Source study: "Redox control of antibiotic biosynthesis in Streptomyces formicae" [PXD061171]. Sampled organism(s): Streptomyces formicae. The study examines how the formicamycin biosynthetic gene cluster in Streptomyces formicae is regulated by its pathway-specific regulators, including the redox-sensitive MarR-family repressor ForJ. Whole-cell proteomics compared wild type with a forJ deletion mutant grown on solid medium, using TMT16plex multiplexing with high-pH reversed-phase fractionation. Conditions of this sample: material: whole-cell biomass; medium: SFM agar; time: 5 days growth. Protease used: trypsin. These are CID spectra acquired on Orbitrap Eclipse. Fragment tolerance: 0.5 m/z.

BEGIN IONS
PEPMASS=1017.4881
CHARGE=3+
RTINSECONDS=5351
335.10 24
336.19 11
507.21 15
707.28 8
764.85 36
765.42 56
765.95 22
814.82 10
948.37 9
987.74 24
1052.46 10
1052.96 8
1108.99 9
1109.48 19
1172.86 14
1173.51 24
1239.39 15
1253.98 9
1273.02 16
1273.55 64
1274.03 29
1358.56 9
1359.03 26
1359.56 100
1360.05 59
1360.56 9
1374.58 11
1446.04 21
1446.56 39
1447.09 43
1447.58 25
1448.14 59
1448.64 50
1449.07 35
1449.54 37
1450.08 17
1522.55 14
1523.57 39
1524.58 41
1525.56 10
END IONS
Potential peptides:
  [+304.2071]-SDSSPARPVVIDVWC[+57.0215]ELQC[+57.0215]PDC[+57.0215]R: 0.90
PTMs: a TMTpro tag on the N-terminus, carbamidomethylation on C15, carbamidomethylation on C19 and carbamidomethylation on C22
Matched intensity: 22%
Bonds covered: 8 of 22
Protein match: Protein-disulfide isomerase (KY5_1329, A0A291Q4B7)
Measured neutral mass: 3049.442 Da
Annotation:
765.42  b12^2
1359.03  b21^2
987.74  b15^2
335.10  y2
1273.02  y21^2
507.21  b2
1522.55  y11
1172.86  b18^2
1052.46  b16^2
814.82  b13^2
948.37  y7
1108.99  b17^2
707.28  y5